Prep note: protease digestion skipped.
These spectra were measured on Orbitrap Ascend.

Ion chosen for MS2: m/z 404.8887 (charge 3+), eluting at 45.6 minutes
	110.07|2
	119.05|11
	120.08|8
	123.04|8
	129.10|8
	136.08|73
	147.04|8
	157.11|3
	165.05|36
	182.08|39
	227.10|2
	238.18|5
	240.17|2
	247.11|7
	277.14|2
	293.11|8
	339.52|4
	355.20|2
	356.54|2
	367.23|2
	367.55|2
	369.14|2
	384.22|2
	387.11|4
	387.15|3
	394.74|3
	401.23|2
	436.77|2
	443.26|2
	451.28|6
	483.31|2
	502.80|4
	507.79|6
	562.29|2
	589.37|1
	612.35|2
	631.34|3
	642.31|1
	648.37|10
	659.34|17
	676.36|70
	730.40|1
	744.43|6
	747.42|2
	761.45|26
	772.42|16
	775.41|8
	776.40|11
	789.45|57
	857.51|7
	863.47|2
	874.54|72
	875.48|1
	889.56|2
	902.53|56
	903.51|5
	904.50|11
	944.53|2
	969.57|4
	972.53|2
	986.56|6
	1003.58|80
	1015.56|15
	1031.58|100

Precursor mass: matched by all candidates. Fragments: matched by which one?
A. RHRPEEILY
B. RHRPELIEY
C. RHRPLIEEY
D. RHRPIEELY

B, peptide RHRPELIEY. b and y ions with a match: 3 for A, 5 for B, 3 for C and 3 for D.

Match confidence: 99%
Ions assigned: 110.07 -> imm. H, 136.08 -> imm. Y, 182.08 -> y1, 227.10 -> PE internal, 277.14 -> b2-NH3, 293.11 -> y2-H2O, 443.26 -> b7-NH3++, 648.37 -> a5, 659.34 -> b5-NH3, 676.36 -> b5, 761.45 -> a6, 772.42 -> b6-NH3, 789.45 -> b6, 874.54 -> a7, 902.53 -> b7, 1003.58 -> a8, 1031.58 -> b8